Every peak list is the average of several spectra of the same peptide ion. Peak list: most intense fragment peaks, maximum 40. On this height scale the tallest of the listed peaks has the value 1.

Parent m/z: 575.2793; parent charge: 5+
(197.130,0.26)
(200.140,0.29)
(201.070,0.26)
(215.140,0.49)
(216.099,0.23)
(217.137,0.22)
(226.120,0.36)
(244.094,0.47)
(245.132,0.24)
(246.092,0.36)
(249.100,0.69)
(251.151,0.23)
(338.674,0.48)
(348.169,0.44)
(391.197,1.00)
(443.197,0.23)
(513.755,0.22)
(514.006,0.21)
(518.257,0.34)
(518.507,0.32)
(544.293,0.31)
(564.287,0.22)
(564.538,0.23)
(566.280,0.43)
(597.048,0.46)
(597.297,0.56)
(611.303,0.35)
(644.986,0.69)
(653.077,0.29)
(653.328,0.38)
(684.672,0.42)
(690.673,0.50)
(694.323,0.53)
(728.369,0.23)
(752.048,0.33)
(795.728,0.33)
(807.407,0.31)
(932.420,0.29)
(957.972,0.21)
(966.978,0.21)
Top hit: MNELMALHTGQSLEQIERDTERDR (confidence 90%)
Molecular formula: C116H194N38O43S2
Calculated mass: 2871.3603 Da
Explained intensity: 28%
Cleavages seen: 8 of 23
Species: Escherichia coli
Order not shown by the fragments: M1-N2, E3-L4, G10-D19, T20-R24
Ions assigned:
- 226.12: y5(3+)
- 246.09: b2
- 338.67: y5(2+)
- 611.30: y15(3+)
- 644.99: y16(3+)
- 690.67: y17(3+)
- 728.37: y18(3+)
- 752.05: y19(3+)
- 795.73: y20(3+)
- 957.97: y16-H2O(2+)
- 966.98: y16(2+)

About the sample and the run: The sample was prepared from Escherichia coli. The experiment used HCD for fragmentation.